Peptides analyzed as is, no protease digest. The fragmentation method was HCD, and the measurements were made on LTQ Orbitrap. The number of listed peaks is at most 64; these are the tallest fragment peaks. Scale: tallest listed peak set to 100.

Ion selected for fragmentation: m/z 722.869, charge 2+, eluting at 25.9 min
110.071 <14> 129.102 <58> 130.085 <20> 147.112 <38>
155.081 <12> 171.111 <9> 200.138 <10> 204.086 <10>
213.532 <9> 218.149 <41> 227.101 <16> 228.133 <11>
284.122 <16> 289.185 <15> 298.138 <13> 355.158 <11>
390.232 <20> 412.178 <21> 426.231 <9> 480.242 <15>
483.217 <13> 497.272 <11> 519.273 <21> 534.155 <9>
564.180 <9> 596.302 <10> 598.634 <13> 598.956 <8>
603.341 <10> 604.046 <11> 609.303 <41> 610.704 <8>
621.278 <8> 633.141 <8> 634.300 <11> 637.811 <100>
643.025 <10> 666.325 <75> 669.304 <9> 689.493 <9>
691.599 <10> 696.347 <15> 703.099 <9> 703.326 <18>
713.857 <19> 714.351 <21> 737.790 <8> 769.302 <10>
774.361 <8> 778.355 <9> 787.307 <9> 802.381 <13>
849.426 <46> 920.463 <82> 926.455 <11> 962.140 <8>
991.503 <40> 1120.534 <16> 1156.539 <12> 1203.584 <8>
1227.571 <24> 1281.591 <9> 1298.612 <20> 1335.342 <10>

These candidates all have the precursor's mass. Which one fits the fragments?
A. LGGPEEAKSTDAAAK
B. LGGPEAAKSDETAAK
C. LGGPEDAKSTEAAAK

Answer: B (LGGPEAAKSDETAAK). Looking at matched b and y ions, we get 13 for A, 20 for B and 13 for C.

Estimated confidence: high, 99%
Peak assignments: y(1)-18 129.10, y(1)-17 130.09, y(1) 147.11, internal GP 155.08, b(2) 171.11, a(3) 200.14, y(2) 218.15, internal PE 227.10, b(3) 228.13, internal GPE 284.12, y(3) 289.19, internal PEA 298.14, internal GPEA 355.16, y(4) 390.23, internal PEAAK 497.27, y(5) 519.27, b(7) 596.30, y(12)^2 609.30, y(6) 634.30, y(13)^2 637.81, y(14)^2 666.33, y(7)-18 703.33, precursor-18^2 713.86, precursor-17^2 714.35, y(8) 849.43, y(9) 920.46, b(10) 926.46, y(10) 991.50, y(11) 1120.53, b(12) 1156.54, b(13) 1227.57, b(14)-17 1281.59, b(14) 1298.61